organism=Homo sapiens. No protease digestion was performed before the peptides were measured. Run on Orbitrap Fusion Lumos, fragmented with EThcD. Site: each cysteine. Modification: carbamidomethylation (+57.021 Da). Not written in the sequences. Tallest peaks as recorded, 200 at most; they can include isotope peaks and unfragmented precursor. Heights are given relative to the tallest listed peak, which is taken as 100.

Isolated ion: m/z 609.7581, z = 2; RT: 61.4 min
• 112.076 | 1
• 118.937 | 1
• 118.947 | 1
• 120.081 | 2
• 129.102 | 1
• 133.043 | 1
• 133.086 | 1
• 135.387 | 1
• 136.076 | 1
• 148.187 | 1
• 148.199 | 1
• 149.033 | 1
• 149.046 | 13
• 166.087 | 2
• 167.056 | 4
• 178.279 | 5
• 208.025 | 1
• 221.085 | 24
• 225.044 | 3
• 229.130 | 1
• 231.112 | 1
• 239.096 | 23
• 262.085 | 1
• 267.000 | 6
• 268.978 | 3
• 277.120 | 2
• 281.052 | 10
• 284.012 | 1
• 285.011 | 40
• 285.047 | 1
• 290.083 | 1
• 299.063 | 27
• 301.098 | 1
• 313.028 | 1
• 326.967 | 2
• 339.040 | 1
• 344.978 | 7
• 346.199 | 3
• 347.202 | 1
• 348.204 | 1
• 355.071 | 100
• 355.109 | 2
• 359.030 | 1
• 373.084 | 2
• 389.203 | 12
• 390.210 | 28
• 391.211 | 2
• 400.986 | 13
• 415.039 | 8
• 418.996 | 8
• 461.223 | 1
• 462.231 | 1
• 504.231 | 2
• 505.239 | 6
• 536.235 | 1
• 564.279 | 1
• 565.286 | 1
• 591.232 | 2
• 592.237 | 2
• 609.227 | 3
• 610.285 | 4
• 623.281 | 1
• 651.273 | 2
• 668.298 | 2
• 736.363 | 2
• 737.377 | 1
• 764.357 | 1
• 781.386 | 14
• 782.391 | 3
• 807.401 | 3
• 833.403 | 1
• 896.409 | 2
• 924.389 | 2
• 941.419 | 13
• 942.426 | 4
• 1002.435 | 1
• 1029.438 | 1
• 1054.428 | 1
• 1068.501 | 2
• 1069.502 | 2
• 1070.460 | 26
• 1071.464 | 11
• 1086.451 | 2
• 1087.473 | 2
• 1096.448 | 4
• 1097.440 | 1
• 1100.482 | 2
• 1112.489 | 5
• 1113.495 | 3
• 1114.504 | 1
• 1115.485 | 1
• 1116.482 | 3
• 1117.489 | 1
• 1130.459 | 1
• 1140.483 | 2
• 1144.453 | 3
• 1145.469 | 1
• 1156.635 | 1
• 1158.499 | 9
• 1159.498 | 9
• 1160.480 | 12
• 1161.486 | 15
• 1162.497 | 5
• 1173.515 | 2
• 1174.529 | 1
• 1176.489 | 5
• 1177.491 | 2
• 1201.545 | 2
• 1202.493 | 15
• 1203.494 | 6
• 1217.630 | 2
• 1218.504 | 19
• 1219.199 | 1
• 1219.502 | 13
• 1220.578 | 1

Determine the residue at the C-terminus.
F, phenylalanine.

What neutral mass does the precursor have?
With 1.00728 as the proton mass, (m/z − 1.00728) × 2 = 1217.502 Da.

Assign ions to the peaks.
{"120.081": "immonium F", "133.043": "immonium C(cam)", "136.076": "immonium Y", "166.087": "y1+", "277.120": "y2-H2O+", "389.203": "c3-H+", "390.210": "c3+", "391.211": "c3+ M+1", "504.231": "c4-H+", "505.239": "c4+", "623.281": "a5+", "651.273": "b5+", "668.298": "c5+", "736.363": "a6+", "764.357": "b6+", "781.386": "c6+", "782.391": "c6+ M+1", "924.389": "b7+", "941.419": "c7+", "942.426": "c7+ M+1", "1002.435": "y7+", "1070.460": "c8+", "1071.464": "c8+ M+1", "1086.451": "y8-NH3+", "1087.473": "z8+", "1218.504": "precursor+", "1219.502": "precursor+ M+1"}

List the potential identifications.
DTRDYICEF, probability 99%

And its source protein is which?
Zinc finger protein 692 (ZNF692, Q9BU19), residues 385 to 393.